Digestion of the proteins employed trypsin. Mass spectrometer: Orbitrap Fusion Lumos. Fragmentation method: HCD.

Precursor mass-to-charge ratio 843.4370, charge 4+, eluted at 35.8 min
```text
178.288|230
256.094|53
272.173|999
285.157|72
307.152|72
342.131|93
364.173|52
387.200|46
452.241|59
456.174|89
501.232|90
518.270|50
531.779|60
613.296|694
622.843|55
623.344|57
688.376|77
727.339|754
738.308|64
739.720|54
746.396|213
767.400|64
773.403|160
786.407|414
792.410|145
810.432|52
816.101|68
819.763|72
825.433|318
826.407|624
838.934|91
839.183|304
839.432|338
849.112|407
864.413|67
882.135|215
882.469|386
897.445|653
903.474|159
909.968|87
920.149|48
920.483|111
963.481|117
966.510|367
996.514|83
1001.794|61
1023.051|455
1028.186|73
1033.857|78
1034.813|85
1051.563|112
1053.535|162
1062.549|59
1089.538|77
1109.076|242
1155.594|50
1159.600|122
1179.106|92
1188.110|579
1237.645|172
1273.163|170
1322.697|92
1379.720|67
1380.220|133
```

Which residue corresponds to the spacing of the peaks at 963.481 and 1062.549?
Delta = 99.068; match: valine (V) (residue mass 99.068).

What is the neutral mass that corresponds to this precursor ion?
A neutral mass of 3369.719 Da follows from (m/z − 1.00728) × 4.

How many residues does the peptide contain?
Its length is 32 residues.

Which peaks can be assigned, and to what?
y(2) = 272.173, int AVN = 285.157, y(5)^2 = 307.152, int PED = 342.131, y(6)^2 = 364.173, y(3) = 387.200, int NPED = 456.174, y(10)-H2O^2 = 518.270, b(10)^2 = 531.779, y(5) = 613.296, y(6) = 727.339, b(21)^3 = 739.720, b(14)^2 = 746.396, b(22)^3 = 773.403, b(15)-NH3^2 = 786.407, b(23)^3 = 792.410, b(24)^3 = 825.433, y(7) = 826.407, precursor-H2O^4 = 838.934, precursor-NH3^4 = 839.183, precursor-NH3^4 13C = 839.432, b(25)^3 = 849.112, b(8) = 864.413, b(26)^3 = 882.135, b(26)^3 13C = 882.469, y(8) = 897.445, b(17)^2 = 909.968, b(27)^3 = 920.149, b(27)^3 13C = 920.483, b(9) = 963.481, b(18)^2 = 966.510, y(9) = 996.514, b(19)^2 = 1023.051, b(30)^3 = 1033.857, b(20)^2 = 1051.563, y(10) = 1053.535, b(10) = 1062.549, b(21)^2 = 1109.076, b(22)^2 = 1159.600, b(23)-H2O^2 = 1179.106, b(23)^2 = 1188.110, b(24)^2 = 1237.645, b(25)^2 = 1273.163, b(26)^2 = 1322.697, b(27)^2 = 1379.720, b(27)^2 13C = 1380.220

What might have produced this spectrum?
TADGKDYLVVATTRPETLLGDTGVAVNPEDPR [99%]